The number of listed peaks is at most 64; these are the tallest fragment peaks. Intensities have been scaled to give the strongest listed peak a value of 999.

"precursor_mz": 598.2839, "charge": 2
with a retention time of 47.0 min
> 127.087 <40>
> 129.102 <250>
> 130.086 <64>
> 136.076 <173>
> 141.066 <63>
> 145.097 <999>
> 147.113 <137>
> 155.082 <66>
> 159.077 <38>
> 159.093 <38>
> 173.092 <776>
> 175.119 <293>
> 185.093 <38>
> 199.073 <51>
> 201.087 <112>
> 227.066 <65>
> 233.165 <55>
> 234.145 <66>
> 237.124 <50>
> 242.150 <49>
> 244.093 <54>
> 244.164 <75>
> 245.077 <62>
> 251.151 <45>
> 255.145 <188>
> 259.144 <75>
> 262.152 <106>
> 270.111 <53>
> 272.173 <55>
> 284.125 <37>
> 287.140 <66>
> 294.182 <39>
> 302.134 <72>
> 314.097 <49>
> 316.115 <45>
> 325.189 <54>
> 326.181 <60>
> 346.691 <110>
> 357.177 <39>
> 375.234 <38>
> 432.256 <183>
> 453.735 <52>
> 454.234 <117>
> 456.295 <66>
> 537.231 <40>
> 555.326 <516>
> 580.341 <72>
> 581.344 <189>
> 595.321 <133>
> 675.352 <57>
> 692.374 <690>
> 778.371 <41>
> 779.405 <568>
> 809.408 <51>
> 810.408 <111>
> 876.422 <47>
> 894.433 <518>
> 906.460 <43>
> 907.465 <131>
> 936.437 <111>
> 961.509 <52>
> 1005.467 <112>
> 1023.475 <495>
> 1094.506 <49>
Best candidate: TAEDSPYGLSR
Estimated probability: 99%
Modified residues: none
Elemental formula: C50H78N14O20
Calculated monoisotopic mass: 1194.5517 Da
Precursor mass error: +1.3 ppm
Matched intensity: 64%
Annotated peaks: imm Y at 136.076, a2 at 145.097, b2-H2O at 155.082, b2 at 173.092, y1 at 175.119, int(SP) at 185.093, int(AE) at 201.087, int(ED-H2O) at 227.066, int(ED) at 245.077, y2 at 262.152, b3-H2O at 284.125, b3 at 302.134, int(AED) at 316.115, y6++ at 346.691, y3 at 375.234, y4 at 432.256, y5 at 595.321, y6-NH3 at 675.352, y6 at 692.374, y7 at 779.405, y8-H2O at 876.422, y8 at 894.433, y9-H2O at 1005.467, y9 at 1023.475, y10 at 1094.506

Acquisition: The sample originates from Bombyx mori. Sample conditions: material: whole animal; time: egg, freshly laid (white); stage: egg. The protease here was trypsin. The spectra come from Orbitrap Exploris 480, and fragmentation was by HCD.